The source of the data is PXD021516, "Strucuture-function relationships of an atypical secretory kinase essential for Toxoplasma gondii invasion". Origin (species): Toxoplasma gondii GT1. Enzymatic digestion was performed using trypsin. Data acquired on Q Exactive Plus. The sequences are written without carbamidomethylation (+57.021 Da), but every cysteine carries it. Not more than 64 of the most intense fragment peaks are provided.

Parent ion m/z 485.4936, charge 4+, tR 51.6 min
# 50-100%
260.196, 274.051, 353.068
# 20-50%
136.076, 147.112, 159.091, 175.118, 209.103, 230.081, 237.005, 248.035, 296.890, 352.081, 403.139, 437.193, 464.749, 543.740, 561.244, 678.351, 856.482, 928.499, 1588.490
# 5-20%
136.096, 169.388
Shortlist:
1) NAHNVEQAFHIMASEIK - fairly high, 90%
Modifications: none
Chemical formula: C84H131N25O26S
Backbone bonds with an ion: 5 of 16
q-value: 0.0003
Source protein: Putative small GTP binding protein rab1a (TGGT1_214770, S7W5S1)
Protein positions: 154-170
Fragment annotation: y1 (147.11), y2 (260.20), b4 (437.19), y8(2+) (464.75), y6 (678.35), y8 (928.50)